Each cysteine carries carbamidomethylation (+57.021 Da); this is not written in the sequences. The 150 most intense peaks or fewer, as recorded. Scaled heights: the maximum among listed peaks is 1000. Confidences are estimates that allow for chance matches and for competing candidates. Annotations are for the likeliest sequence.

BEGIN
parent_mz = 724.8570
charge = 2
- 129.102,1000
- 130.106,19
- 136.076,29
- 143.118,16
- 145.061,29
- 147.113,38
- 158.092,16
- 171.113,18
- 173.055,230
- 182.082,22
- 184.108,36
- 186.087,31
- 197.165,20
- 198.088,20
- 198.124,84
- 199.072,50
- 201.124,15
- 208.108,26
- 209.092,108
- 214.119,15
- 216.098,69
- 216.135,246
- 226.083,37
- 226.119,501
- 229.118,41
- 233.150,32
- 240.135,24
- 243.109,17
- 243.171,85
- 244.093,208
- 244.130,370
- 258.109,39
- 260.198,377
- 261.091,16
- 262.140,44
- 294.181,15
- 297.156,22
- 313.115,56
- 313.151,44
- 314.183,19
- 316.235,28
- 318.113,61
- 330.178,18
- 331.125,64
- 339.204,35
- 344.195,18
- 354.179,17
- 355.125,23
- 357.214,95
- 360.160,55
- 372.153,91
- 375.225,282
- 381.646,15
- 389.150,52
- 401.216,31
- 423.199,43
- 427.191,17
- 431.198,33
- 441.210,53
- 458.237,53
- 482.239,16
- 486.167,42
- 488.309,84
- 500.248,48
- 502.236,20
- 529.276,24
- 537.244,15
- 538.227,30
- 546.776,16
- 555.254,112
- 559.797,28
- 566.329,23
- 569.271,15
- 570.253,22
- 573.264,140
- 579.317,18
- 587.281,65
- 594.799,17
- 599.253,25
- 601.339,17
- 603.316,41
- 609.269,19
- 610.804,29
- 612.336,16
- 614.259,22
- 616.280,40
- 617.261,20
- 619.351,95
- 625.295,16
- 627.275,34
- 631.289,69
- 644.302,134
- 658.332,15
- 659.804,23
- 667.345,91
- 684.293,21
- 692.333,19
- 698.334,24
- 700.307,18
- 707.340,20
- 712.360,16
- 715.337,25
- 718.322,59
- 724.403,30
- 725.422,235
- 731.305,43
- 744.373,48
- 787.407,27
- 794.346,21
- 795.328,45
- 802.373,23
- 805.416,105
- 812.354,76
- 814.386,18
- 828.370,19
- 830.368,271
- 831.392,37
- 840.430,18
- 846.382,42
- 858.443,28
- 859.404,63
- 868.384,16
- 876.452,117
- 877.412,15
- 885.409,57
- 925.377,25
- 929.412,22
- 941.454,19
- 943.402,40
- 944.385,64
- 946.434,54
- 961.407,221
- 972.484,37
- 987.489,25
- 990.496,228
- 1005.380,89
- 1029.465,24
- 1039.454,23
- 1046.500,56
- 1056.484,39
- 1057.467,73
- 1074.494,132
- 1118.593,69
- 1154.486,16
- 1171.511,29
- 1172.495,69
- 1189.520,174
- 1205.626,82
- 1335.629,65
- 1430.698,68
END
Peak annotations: 145.06 is a2; 158.09 is int. NA-CO; 173.06 is b2; 186.09 is int. NA; 198.12 is int. SK-H2O; 201.12 is int. ID-CO; 216.10 is a3; 216.14 is int. SK; 226.08 is b3-H2O; 229.12 is int. ID; 243.11 is int. NAG; 243.17 is y2-NH3; 244.09 is b3; 244.13 is int. DK; 258.11 is int. AGE; 260.20 is y2; 261.09 is int. EM; 313.12 is b4-H2O; 314.18 is int. KNA; 318.11 is int. GEM; 330.18 is int. SKN; 331.13 is b4; 344.20 is int. GASK; 357.21 is y3-H2O; 360.16 is int. MID; 372.15 is int. NAGE; 375.23 is y3; 389.15 is int. AGEM; 401.22 is int. ASKN; 431.20 is int. GEMI; 441.21 is b5-H2O; 488.31 is y4; 555.25 is b6-H2O; 559.80 is y10++; 573.26 is b6; 594.80 is y11-NH3++; 601.34 is y5-H2O; 603.32 is y11++; 619.35 is y5; 627.28 is b7-NH3; 644.30 is b7; 667.35 is y13++; 684.29 is b8-NH3; 787.41 is y7-H2O; 802.37 is a9; 805.42 is y7; 812.35 is b9-H2O; 830.37 is b9; 858.44 is y8-H2O; 876.45 is y8; 943.40 is b10-H2O; 944.39 is b10-NH3; 961.41 is b10; 972.48 is y9-H2O; 990.50 is y9; 1046.50 is a11; 1056.48 is b11-H2O; 1057.47 is b11-NH3; 1074.49 is b11; 1118.59 is y10; 1171.51 is b12-H2O; 1172.50 is b12-NH3; 1189.52 is b12; 1205.63 is y11
Shortlist:
1. DGASKNAGEMIDKL, 0.99
Modifications: none | Monoisotopic mass: 1447.6977 Da | Matched intensity: 57% | Taxon: Caenorhabditis elegans | Neutral mass: 1447.699 Da | Order not shown by the fragments: G8-E9, K13-L14

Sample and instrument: Organism of origin: Caenorhabditis elegans. The study asks whether the disordered C-terminal domain of the synaptonemal complex protein SYP-4 carries phosphorylation sites that regulate meiotic crossovers in C. elegans. HA-tagged SYP-4 was immunoprecipitated from meiotic nuclei of synchronised young adults (three biological replicates; two trypsin-digested, one chymotrypsin-digested) and analysed for phosphosites. There are no treatment or genotype comparisons. Sample conditions: strain: syp-4::ha(ie29); gfp::cosa-1(meIs8); genotype: HA-tagged SYP-4, GFP-tagged COSA-1; material: meiotic nuclei from germline; time: young adult (48 hours after L1); medium: peptone-enriched nematode growth medium with E. coli OP50; treatment: bait: anti-HA antibody (SYP-4::HA); extract: anti-HA immunoprecipitation, in-gel digestion. The sample was digested using chymotrypsin.